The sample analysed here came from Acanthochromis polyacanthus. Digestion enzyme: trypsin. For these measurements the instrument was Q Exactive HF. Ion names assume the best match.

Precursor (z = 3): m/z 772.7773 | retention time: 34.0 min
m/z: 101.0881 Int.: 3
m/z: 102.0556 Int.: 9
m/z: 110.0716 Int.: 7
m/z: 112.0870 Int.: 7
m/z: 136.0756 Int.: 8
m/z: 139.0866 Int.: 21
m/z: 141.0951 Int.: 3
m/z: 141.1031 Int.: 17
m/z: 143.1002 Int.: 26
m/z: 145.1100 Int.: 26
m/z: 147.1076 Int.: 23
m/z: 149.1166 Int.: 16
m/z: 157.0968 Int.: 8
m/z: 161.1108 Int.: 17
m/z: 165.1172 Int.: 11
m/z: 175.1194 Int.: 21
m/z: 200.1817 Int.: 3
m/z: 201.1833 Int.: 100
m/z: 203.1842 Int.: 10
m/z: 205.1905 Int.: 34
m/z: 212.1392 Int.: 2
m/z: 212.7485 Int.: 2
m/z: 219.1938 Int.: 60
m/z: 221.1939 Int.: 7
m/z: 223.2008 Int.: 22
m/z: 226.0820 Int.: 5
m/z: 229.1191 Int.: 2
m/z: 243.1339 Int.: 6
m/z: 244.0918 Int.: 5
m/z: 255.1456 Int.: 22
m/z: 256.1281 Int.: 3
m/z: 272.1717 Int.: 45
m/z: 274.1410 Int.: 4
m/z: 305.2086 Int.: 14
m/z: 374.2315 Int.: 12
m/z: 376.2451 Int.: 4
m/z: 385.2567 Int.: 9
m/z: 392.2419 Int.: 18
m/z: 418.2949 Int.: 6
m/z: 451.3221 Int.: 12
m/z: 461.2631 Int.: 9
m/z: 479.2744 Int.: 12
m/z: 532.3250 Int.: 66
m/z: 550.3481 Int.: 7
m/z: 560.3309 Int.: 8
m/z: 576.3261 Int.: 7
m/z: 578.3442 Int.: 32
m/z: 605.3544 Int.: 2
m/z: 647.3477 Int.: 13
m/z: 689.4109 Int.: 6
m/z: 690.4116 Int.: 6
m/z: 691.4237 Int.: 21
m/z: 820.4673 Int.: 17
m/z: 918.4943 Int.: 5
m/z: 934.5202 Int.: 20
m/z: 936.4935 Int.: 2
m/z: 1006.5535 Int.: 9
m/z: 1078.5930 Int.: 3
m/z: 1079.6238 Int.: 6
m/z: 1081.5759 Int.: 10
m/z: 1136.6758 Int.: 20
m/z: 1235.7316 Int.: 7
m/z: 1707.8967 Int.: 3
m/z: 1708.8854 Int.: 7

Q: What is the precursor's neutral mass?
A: 2315.310 Da [(m/z − 1.00728) × 3].

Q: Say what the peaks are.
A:
mz,ion
102.0556,immonium E
112.0870,immonium R-17
175.1194,y1
255.1456,y2-17
272.1717,y2
385.2567,y3
392.2419,b1
461.2631,b2-18
479.2744,b2
532.3250,y4
550.3481,a3
560.3309,b3-18
578.3442,b3
605.3544,int. GK[iTRAQ8plex]D
647.3477,y5
691.4237,b4
820.4673,b5
934.5202,b6
1081.5759,b7
1136.6758,y7
1235.7316,y8

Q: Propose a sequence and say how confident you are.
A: [iTRAQ8plex]-SSVLENFVGK[iTRAQ8plex]DFLPR (confidence 0.99)